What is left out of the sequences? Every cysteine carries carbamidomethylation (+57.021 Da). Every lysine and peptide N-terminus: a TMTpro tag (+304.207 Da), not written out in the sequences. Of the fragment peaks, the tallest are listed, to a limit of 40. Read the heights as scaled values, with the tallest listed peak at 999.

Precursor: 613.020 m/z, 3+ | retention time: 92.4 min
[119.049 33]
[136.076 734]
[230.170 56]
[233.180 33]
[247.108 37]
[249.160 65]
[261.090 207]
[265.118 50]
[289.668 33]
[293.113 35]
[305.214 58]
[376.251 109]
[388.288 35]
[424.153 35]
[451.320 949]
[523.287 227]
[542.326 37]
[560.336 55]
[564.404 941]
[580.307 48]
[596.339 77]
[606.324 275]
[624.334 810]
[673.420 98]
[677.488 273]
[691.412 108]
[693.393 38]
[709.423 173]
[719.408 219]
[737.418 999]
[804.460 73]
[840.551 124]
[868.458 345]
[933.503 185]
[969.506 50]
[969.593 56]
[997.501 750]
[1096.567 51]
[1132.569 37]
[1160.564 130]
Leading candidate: AM[Oxidation]TLMEYLIK, probability 99%
Monoisotopic mass: 1836.0386 Da; Bonds covered: 9 of 9; Protein: Epsin-1 (Epn1, O88339); Residues the ladder does not order: none
Peak annotations: 451.320: y1; 564.404: y2; 677.488: y3; 840.551: y4; 969.593: y5; 376.251: b1; 523.287: b2; 624.334: b3; 737.418: b4; 868.458: b5; 997.501: b6; 1160.564: b7; 560.336: b3-CH4SO; 606.324: b3-H2O; 673.420: b4-CH4SO; 719.408: b4-H2O; 804.460: b5-CH4SO; 933.503: b6-CH4SO; 1096.567: b7-CH4SO; 596.339: a3; 709.423: a4; 969.506: a6; 1132.569: a7; 261.090: int(ME); 265.118: int(EY-CO); 293.113: int(EY); 424.153: int(MEY); 136.076: imm. Y; 305.214: whole tag

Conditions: This sample is of Rattus norvegicus origin. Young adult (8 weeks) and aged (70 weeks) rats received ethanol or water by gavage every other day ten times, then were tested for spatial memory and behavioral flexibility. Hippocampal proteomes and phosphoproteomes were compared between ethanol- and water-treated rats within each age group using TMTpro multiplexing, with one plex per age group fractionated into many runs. Experimental condition: material: hippocampus; time: aged (70 weeks old at start); tmt mix: ethanol gavage and water gavage rats; fraction: 18. Enzymatic digestion was performed using trypsin. The mass spectrometer was Q Exactive HF.